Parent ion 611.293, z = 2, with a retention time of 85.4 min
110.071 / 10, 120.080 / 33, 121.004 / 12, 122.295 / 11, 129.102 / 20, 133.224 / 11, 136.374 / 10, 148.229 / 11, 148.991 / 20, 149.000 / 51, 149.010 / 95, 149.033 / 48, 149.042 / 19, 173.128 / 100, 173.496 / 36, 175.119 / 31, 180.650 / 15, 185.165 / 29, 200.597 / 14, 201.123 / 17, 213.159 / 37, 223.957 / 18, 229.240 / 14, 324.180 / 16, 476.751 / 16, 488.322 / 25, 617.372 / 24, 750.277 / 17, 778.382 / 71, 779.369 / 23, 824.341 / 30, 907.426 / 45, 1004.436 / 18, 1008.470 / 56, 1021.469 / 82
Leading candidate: SLNEC(cm)ESLLR (confidence 99%)
Molecular formula: C49H84N14O20S | Calculated monoisotopic mass: 1220.5707 Da | Cleavages seen: 6 of 9 | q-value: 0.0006 | Neutral mass: 1220.571 Da
Peak assignments: {"175.119": "y1", "488.322": "y4", "617.372": "y5", "778.382": "y6", "907.426": "y7", "1021.469": "y8", "201.123": "b2", "1004.436": "y8-17", "173.128": "a2"}

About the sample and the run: Origin (species): Homo sapiens. Conditions of this sample: material: immortalized podocytes, streptavidin pulldown. Digestion of the proteins employed trypsin. The instrument used was Orbitrap Fusion.